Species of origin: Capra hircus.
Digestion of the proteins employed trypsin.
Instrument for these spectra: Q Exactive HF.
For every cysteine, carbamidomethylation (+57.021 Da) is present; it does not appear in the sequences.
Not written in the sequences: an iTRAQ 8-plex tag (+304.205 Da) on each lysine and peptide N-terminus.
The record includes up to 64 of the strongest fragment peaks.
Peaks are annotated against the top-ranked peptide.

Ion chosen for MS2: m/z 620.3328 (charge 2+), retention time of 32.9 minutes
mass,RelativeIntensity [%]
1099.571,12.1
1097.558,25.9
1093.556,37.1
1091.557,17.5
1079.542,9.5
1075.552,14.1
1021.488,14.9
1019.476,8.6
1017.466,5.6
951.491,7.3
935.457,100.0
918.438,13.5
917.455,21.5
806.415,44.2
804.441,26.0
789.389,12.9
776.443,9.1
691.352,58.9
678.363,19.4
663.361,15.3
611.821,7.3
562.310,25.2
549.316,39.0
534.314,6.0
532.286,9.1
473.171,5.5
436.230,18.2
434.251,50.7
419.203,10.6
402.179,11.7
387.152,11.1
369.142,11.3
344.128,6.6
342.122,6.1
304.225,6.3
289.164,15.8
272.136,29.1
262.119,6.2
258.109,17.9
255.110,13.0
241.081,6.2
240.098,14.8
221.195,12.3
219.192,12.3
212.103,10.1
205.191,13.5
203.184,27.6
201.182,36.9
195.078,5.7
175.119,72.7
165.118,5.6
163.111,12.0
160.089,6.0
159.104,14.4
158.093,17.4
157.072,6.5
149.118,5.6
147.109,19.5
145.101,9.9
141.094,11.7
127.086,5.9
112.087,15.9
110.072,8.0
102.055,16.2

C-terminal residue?
R = arginine.

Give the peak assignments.
* 175.119 = y1 +R
* 289.164 = y2 +N
* 436.230 = y3 +F
* 549.316 = y4 +L
* 678.363 = y5 +E
* 806.415 = y6 +Q
* 434.251 = b1 +E
* 562.310 = b2 +Q
* 691.352 = b3 +E
* 804.441 = b4 +L
* 951.491 = b5 +F
* 158.093 = y1-NH3
* 272.136 = y2-NH3
* 419.203 = y3-NH3
* 532.286 = y4-NH3
* 789.389 = y6-NH3
* 534.314 = a2
* 663.361 = a3
* 776.443 = a4
* 611.821 = p-NH3²⁺
* 240.098 = QE-H2O internal
* 258.109 = QE internal
* 262.119 = FN internal
* 102.055 = immonium E
* 112.087 = immonium R-NH3

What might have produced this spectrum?
EQELFNR 99%